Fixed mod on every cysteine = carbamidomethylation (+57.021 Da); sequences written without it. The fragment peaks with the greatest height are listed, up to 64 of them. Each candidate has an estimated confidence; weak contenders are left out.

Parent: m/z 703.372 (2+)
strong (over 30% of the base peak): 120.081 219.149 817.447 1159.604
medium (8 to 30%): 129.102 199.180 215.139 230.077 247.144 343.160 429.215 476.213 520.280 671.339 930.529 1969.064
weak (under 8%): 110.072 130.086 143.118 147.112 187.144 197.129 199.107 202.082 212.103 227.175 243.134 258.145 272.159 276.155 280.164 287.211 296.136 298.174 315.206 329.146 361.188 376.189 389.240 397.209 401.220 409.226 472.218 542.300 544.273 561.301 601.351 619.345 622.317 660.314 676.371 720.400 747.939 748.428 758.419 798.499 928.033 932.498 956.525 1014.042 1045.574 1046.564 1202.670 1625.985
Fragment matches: 120.081 (imm. F), 129.102 (y1-H2O), 130.086 (y1-NH3), 147.112 (y1), 199.107 (internal PT), 202.082 (internal ND-CO), 215.139 (internal IE-CO), 219.149 (a2), 230.077 (internal ND), 243.134 (internal IE), 247.144 (b2), 258.145 (y2-H2O), 276.155 (y2), 280.164 (internal PTV-H2O), 298.174 (internal PTV), 329.146 (internal VND), 343.160 (internal NDL), 361.188 (b3), 389.240 (y3), 409.226 (y7++), 429.215 (internal PTVM), 476.213 (b4), 520.280 (y4), 542.300 (internal PTVMI), 619.345 (y5), 671.339 (internal PTVMIE), 720.400 (y6), 817.447 (y7), 930.529 (y8), 1159.604 (y10)
Possible peptides: {"FVNDLPTVMIEK": 0.99}
Mods: none; Calculated mass: 1404.7323 Da; Backbone bonds with an ion: 10 of 11; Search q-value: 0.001; Species: Flavobacterium johnsoniae; Peptide ends: one end was not made by the enzyme; Order not shown by the fragments: F1-V2

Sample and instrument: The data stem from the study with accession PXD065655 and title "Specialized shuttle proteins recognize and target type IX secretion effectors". Sample: Flavobacterium johnsoniae. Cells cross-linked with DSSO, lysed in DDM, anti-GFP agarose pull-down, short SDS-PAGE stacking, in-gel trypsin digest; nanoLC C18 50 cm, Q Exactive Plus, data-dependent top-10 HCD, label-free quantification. Proteins were cut into peptides with trypsin. Instrument = Q Exactive Plus. Fragment peaks have been charge-reduced to 1+ wherever their charge could be determined.